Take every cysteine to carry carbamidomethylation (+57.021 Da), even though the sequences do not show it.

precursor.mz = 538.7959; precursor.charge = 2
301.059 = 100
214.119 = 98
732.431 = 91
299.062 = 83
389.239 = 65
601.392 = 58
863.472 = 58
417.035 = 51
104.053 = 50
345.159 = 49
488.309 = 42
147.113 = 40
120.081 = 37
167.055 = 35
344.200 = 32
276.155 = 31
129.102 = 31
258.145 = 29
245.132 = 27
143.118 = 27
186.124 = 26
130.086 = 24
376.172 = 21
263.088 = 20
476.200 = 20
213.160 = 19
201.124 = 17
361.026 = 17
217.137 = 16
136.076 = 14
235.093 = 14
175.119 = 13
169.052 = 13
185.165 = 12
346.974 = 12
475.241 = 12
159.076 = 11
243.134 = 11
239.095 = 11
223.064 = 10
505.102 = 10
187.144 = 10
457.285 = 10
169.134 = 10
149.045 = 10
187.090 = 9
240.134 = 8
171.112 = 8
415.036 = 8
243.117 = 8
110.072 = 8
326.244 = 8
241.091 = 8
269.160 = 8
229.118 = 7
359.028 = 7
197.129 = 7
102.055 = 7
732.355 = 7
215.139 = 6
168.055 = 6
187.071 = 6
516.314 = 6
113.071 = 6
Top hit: (carb)-GLMMLVLEK
Confidence: high, 99%
Alternatives: -
Modified residues: carbamylation on the N-terminus
Cleavages seen: 7 of 8
Assignments: 214.12 (b2); 732.43 (y6); 389.24 (y3); 601.39 (y5); 863.47 (y7); 104.05 (immonium M); 345.16 (b3); 488.31 (y4); 147.11 (y1); 344.20 (internal MLV); 276.16 (y2); 129.10 (y1-H2O); 258.15 (y2-H2O); 245.13 (internal LM); 186.12 (a2); 130.09 (y1-NH3); 376.17 (internal LMM); 263.09 (internal MM); 476.20 (b4); 213.16 (internal LV); 217.14 (internal LM-CO); 235.09 (internal MM-CO); 185.17 (internal LV-CO); 475.24 (internal MMLV); 243.13 (internal LE); 457.29 (internal MLVL); 326.24 (internal LVL); 102.06 (immonium E); 215.14 (internal LE-CO)

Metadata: Sample source (organism): Homo sapiens. Sample conditions: material: bladder tissue; method: LC-MS/MS, Q Exactive HF. Proteolysis was carried out with trypsin. Dissociation method: HCD.